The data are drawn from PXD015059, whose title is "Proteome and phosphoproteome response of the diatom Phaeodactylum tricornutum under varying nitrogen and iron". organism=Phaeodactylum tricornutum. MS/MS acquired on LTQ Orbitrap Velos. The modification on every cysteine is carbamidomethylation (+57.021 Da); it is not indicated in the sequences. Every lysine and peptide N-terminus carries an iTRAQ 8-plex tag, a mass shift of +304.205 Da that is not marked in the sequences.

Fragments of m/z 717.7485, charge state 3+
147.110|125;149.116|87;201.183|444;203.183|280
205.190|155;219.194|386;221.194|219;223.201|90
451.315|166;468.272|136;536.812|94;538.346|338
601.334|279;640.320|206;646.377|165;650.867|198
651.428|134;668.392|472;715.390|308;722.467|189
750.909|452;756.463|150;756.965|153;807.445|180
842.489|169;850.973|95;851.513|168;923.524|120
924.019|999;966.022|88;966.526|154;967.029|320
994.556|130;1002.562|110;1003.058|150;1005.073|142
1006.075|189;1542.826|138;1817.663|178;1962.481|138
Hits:
1) YGDKEVEAISK (99%)
Precursor mass error: -5.3 ppm
Measured neutral mass: 2150.224 Da
Order not shown by the fragments: G2-D3
Annotation: y1 451.315; b1 468.272; b4 2+ 536.812; y2 538.346; b5 2+ 601.334; b3 640.320; b6 2+ 650.867; y3 651.428; b7 2+ 715.390; y4 722.467; b8 2+ 750.909; y8 2+ 756.463; y8 2+ isotope 756.965; b9 2+ 807.445; y10 2+ 842.489; b10 2+ 850.973; y5 851.513